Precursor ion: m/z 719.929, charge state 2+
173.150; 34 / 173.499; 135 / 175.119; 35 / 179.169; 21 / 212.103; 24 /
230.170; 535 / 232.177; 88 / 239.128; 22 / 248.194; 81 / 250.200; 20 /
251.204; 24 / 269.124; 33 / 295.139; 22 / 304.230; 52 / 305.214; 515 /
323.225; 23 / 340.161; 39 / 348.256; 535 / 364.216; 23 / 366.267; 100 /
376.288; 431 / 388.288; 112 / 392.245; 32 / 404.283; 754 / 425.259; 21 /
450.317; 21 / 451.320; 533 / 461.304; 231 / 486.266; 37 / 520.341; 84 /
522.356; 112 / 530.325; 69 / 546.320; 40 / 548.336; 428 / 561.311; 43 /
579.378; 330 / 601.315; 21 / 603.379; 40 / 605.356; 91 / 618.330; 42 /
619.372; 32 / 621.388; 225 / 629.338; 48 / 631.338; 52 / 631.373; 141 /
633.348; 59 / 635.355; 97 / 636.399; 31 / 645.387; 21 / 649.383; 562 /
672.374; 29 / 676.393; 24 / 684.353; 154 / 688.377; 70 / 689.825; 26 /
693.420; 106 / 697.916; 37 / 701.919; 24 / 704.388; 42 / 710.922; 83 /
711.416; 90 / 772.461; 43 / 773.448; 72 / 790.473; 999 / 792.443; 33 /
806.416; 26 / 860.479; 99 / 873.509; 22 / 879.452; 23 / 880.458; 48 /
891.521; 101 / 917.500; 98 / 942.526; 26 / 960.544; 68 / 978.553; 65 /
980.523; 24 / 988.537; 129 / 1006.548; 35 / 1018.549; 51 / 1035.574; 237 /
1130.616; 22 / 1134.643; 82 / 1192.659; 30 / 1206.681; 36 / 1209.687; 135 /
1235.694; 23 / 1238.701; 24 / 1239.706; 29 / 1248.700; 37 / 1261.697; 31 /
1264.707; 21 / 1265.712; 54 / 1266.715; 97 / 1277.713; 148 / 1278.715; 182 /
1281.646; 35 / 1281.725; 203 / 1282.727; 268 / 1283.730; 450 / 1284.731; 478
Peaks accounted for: 451.320 [y1]; 522.356 [y2]; 579.378 [y3]; 693.420 [y4]; 790.473 [y5]; 891.521 [y6]; 978.553 [y7]; 1035.574 [y8]; 404.283 [b1]; 461.304 [b2]; 548.336 [b3]; 649.383 [b4]; 860.479 [b6]; 917.500 [b7]; 988.537 [b8]; 676.393 [y4-NH3]; 773.448 [y5-NH3]; 873.509 [y6-H2O]; 960.544 [y7-H2O]; 1018.549 [y8-NH3]; 530.325 [b3-H2O]; 631.373 [b4-H2O]; 376.288 [a1]; 520.341 [a3]; 621.388 [a4]; 710.922 [precursor-H2O++]; 711.416 [precursor-NH3++]; 212.103 [PN internal]; 269.124 [PNG internal]; 340.161 [PNGA internal]; 305.214 [cleaved tag]
Peptide candidates:
1. (+304.21)-VGSTPNGAK(+304.21)	high, 99%
Modified residues: a TMTpro tag on the N-terminus and a TMTpro tag on K9 | Share of listed intensity explained: 55% | Taxon: Rattus norvegicus | Observed mass: 1437.843 Da | Residues the ladder does not order: none

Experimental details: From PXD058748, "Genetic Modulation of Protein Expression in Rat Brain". Sample from Rattus norvegicus. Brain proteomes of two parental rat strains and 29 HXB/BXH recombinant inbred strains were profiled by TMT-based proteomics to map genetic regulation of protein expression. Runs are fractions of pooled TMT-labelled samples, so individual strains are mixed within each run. Recorded for this sample: material: whole brain. Proteolysis: trypsin. Fragmentation by HCD; spectra measured on Orbitrap Fusion.